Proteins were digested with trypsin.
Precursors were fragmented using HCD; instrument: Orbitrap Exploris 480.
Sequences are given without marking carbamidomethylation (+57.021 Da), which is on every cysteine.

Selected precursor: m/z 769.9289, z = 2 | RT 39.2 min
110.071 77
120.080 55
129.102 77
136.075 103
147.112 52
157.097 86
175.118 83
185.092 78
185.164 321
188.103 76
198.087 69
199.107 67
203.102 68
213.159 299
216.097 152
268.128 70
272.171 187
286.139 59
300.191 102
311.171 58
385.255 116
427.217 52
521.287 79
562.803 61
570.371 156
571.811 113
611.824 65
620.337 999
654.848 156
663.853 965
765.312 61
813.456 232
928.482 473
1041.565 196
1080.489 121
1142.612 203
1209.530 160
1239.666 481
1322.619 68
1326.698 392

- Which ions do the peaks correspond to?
  y1 +R 175.118, y2 +P 272.171, y3 +L 385.255, y5 +GK 570.371, y7 +NE 813.456, y8 +D 928.482, y9 +I 1041.565, y9²⁺ 521.287, y10 +T 1142.612, y10²⁺ 571.811, y11 +P 1239.666, y11²⁺ 620.337, y12 +S 1326.698, y12²⁺ 663.853, b2 +LV 213.159, b3 +S 300.191, y10-H2O²⁺ 562.803, y11-NH3²⁺ 611.824, y12-H2O²⁺ 654.848, a2 185.164, int(SP-CO) 157.097, int(SP) 185.092, int(PT) 199.107, int(SPT-H2O) 268.128, int(SPT) 286.139, int(PTID) 427.217

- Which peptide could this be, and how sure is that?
  LVSPTIDNEGKLPR - 0.99

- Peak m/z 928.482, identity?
  m/z 928.482 is assigned as y8, that is, the last 8 residues (DNEGKLPR), charge 1+.

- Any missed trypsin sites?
  The count is 1, after K11.

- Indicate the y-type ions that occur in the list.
  y1, y2, y3, y5, y7, y8, y9, y10, y11 and y12.

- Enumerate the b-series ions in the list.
  b2 and b3.